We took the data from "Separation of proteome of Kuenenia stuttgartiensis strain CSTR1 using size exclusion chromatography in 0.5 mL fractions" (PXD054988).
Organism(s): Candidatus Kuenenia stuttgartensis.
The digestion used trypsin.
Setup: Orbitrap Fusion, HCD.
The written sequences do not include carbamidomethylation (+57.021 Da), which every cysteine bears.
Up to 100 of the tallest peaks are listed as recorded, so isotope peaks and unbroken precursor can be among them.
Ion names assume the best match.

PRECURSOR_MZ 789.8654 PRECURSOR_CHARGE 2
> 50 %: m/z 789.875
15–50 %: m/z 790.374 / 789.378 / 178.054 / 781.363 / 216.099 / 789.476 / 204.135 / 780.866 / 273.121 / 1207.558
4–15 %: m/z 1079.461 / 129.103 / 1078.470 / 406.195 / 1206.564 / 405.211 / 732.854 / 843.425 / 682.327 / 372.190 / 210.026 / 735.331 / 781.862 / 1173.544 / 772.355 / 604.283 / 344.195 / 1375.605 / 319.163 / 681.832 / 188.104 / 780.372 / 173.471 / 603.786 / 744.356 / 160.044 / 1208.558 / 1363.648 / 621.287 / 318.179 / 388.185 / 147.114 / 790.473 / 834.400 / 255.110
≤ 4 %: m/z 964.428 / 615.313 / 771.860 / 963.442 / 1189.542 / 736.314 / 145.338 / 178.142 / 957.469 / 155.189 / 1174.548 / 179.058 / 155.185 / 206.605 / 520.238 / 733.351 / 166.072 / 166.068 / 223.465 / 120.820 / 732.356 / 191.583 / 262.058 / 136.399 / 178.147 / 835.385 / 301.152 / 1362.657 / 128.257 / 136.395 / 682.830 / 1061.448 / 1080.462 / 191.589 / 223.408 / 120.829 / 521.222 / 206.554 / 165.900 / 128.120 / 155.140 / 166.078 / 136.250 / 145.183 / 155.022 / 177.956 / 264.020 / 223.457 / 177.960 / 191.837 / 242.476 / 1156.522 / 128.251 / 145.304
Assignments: 147.114 y1 | 204.135 y2 | 319.163 y3 | 406.195 y4 | 521.222 y5 | 736.314 y7 | 835.385 y8 | 964.428 y9 | 1079.461 y10 | 1207.558 y11 | 604.283 y11²⁺ | 1363.648 y13 | 682.327 y13²⁺ | 732.854 y14²⁺ | 216.099 b2 | 273.121 b3 | 372.190 b4 | 615.313 b6 | 744.356 b7 | 843.425 b8 | 957.469 b9 | 1173.544 b11 | 1375.605 b13 | 129.103 y1-H2O | 301.152 y3-H2O | 388.185 y4-H2O | 1061.448 y10-H2O | 1189.542 y11-H2O | 255.110 b3-H2O | 1156.522 b11-NH3 | 188.104 a2 | 344.195 a4 | 780.866 prec-H2O²⁺ | 781.363 prec-NH3²⁺ | 789.875 prec²⁺ | 682.830 y13²⁺ 13C | 733.351 y14²⁺ 13C | 781.862 prec-NH3²⁺ 13C | 790.374 prec²⁺ 13C | 1080.462 y10 13C | 1174.548 b11 13C | 1208.558 y11 13C
Peptide matches:
- NTGVKDEVNTDSN(deam)GK | firm
Monoisotopic mass: 1577.7169 Da | Cleavages seen: 14 of 14 | Organism: Kuenenia stuttgartiensis | Neutral mass: 1577.716 Da